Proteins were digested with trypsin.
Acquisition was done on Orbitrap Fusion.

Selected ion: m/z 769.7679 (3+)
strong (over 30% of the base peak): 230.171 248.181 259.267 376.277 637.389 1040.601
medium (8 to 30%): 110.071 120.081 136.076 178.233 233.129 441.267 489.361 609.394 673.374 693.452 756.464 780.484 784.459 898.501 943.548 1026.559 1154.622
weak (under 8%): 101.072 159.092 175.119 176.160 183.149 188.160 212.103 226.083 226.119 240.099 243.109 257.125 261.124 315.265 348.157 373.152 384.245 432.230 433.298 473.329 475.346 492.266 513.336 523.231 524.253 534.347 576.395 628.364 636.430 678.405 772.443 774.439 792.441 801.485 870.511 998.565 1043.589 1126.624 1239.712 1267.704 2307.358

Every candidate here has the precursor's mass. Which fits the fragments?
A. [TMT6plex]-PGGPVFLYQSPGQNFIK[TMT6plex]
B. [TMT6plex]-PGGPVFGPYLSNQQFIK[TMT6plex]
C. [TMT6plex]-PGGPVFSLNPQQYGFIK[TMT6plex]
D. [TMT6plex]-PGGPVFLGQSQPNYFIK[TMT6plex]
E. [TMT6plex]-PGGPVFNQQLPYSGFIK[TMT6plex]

Option E.

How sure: firm
Annotation: y1 (376.277), y2 (489.361), y3 (636.430), y4 (693.452), y5 (780.484), y6 (943.548), y7 (1040.601), b2 (384.245), b3 (441.267), b5 (637.389), b6 (784.459), b7 (898.501), b8 (1026.559), b9 (1154.622), b10 (1267.704), a5 (609.394), a6 (756.464), a7 (870.511), a8 (998.565), a9 (1126.624), a10 (1239.712), int GGP (212.103), int PY-CO (233.129), int NQ (243.109), int QQ (257.125), int PY (261.124), int PYS (348.157), imm(Q) (101.072), imm(F) (120.081), imm(Y) (136.076), whole tag (230.171)